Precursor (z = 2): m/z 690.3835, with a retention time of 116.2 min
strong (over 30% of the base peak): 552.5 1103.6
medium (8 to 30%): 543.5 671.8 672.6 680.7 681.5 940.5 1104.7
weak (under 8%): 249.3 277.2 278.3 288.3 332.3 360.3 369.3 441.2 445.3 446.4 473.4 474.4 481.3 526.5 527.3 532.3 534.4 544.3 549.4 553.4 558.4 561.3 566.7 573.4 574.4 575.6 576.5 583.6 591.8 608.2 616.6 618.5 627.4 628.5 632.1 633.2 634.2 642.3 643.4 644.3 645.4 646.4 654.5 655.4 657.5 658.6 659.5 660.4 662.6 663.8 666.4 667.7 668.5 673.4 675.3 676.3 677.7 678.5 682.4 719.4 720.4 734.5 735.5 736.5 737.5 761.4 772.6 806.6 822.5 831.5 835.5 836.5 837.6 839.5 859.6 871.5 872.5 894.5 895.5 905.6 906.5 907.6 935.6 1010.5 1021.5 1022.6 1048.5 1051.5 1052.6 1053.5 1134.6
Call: FEPFSTIIIQGK
Match confidence: 0.99
Mods: none
Chemical formula: C66H102N14O18
Precursor error: +2.0 ppm
Intensity explained: 41%
Bond coverage: 6 of 11
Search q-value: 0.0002
Measured neutral mass: 1378.752 Da
Order not fixed by the main ion series: F1-E2, P3-F4, T6-I7, Q10-K12
Peak labels: 552.5 (y10^2+); 1103.6 (y10); 681.5 (prec-18^2+); 543.5 (y10-18^2+); 1104.7 (y10 isotope); 277.2 (b2); 445.3 (y4); 558.4 (y5); 859.6 (y8); 772.6 (y7); 654.5 (y6-17); 249.3 (a2); 935.6 (b8); 822.5 (b7); 332.3 (y3); 446.4 (y4 isotope)

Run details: The sample comes from Magallana gigas. Sample conditions: material: gill mitochondria; extract: phosphoprotein-enriched mitochondrial proteins. Proteolysis: trypsin. Tandem mass spectra were obtained by CID. Fragment tolerance: 0.5 m/z.